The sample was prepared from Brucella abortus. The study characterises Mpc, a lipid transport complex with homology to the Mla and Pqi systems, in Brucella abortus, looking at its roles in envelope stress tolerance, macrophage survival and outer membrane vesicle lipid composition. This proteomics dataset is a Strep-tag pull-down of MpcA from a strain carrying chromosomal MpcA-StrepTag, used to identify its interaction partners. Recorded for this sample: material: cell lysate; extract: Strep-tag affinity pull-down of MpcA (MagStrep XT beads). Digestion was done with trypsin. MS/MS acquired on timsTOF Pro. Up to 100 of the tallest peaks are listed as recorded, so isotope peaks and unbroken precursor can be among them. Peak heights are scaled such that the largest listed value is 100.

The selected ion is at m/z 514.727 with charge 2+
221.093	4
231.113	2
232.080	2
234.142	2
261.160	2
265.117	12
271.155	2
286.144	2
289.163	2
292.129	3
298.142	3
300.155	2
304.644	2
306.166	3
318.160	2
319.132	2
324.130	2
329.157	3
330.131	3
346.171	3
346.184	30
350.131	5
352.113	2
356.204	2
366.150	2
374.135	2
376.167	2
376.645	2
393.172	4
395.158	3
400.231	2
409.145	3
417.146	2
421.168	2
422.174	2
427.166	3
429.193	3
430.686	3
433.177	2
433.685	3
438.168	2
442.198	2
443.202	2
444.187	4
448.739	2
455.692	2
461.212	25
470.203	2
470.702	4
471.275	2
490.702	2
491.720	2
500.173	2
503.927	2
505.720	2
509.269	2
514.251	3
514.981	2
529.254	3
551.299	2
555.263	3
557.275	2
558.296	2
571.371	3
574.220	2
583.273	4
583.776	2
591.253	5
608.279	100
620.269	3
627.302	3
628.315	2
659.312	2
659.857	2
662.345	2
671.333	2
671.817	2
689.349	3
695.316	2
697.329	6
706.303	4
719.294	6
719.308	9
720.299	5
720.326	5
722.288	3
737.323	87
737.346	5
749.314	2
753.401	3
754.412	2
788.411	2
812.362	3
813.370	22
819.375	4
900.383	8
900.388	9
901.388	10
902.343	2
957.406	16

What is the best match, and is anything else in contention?
AGYEFDGNR (prob. 99%)

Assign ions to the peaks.
221.09 (internal GY), 231.11 (y4++), 289.16 (y2), 292.13 (b3), 304.64 (y5++), 329.16 (y3-NH3), 346.18 (y3), 421.17 (b4), 443.20 (y4-H2O), 444.19 (y4-NH3), 461.21 (y4), 470.20 (y8-H2O++), 470.70 (y8-NH3++), 505.72 (parent-H2O++), 591.25 (y5-NH3), 608.28 (y5), 719.31 (y6-H2O), 722.29 (b7-H2O), 737.32 (y6), 900.38 (y7), 957.41 (y8)

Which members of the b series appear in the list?
b3 and b4.